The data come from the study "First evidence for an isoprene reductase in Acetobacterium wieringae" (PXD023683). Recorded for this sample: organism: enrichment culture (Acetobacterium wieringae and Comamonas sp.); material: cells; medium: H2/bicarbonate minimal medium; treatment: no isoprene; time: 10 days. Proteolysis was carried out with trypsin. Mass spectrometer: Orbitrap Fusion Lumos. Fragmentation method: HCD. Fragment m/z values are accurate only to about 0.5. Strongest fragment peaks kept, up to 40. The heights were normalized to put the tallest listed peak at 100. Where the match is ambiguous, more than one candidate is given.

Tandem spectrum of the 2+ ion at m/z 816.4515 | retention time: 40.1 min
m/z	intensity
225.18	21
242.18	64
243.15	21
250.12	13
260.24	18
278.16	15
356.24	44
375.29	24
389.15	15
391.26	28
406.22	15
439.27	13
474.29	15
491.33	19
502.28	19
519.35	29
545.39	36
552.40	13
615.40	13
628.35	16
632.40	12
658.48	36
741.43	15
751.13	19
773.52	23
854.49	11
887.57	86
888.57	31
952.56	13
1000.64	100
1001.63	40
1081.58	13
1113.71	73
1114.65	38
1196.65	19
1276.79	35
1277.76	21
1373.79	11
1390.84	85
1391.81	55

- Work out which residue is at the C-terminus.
  Lysine [K].

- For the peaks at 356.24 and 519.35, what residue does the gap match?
  The distance between the peaks is 163.11, which fits the residue mass of tyrosine (Y), 163.06.

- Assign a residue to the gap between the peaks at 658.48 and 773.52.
  The spacing of 115.04 matches aspartate (D), whose residue mass is 115.03.

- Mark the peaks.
  y(2)+ (260.24), y(3)+ (375.29), y(5)+ (545.39), y(6)+ (658.48), y(7)+ (773.52), y(8)+ (887.57), y(9)+ (1000.64), y(10)+ (1113.71), y(11)+ (1276.79), y(12)+ (1390.84), b(2)+ (242.18), b(3)+ (356.24), b(4)+ (519.35), b(5)+ (632.40), y(12)-NH3+ (1373.79), y(13)-H2O++ (751.13), b(2)-NH3+ (225.18), b(4)-NH3+ (502.28), b(5)-NH3+ (615.40), a(4)+ (491.33), y(8)+ isotope (888.57), y(9)+ isotope (1001.63), y(10)+ isotope (1114.65), y(11)+ isotope (1277.76), y(12)+ isotope (1391.81)

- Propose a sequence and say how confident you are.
  IQNYLINDLGIDIK (confidence 99%)

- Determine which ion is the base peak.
  m/z 1000.64 is due to y(9)+, that is, the last 9 residues (INDLGIDIK), charge 1+.